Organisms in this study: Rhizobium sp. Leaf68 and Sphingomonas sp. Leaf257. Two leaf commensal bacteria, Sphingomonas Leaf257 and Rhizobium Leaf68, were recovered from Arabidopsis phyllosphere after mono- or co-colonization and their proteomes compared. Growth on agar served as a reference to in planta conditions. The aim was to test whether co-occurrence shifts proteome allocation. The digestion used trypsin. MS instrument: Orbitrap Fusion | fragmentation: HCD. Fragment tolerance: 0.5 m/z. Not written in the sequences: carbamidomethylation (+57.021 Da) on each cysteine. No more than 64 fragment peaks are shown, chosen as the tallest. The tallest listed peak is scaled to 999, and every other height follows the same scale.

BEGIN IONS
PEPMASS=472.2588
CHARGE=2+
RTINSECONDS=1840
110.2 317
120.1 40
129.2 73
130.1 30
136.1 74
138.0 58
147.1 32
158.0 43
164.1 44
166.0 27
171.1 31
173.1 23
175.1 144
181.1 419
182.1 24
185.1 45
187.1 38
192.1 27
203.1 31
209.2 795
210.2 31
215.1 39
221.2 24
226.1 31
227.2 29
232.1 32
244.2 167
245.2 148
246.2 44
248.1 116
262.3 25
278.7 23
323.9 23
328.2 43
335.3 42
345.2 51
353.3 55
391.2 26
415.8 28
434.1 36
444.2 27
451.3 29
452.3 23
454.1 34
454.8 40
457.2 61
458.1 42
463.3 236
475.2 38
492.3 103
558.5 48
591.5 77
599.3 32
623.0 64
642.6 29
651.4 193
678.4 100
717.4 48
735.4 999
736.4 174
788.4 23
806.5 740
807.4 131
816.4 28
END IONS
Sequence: HAGSVFLGR
Chance of being right: 95%
Measured neutral mass: 942.503 Da
Fragment matches: 175.1: y_1 | 232.1: y_2 | 345.2: y_3 | 492.3: y_4 | 591.5: y_5 | 678.4: y_6 | 735.4: y_7 | 806.5: y_8 | 209.2: b_2 | 353.3: b_4 | 452.3: b_5 | 599.3: b_6 | 328.2: y_3-17 | 717.4: y_7-18 | 788.4: y_8-18 | 248.1: b_3-18 | 181.1: a_2 | 463.3: prec-18^2+ | 120.1: immonium F | 736.4: y_7 M+1 | 807.4: y_8 M+1